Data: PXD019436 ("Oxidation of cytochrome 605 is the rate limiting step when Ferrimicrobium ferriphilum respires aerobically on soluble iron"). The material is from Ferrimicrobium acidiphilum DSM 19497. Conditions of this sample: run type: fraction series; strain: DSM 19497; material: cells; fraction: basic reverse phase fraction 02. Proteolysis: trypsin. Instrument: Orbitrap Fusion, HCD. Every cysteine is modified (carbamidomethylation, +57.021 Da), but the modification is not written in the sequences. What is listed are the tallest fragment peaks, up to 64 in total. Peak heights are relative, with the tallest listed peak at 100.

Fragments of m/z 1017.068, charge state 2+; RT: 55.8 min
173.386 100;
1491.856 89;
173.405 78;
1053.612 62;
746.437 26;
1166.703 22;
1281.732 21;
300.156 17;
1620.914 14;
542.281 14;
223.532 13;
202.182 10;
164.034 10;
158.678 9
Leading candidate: ADLLEPLDLPAAQLLGLDR (prob. 90%)
Elemental formula: C91H153N23O29
Intensity explained: 55%
Measured neutral mass: 2032.121 Da
Matched peaks: 300.16 (b3), 542.28 (b5), 746.44 (y14^2+), 1053.61 (y10), 1166.70 (y11), 1281.73 (y12), 1491.86 (y14), 1620.91 (y15)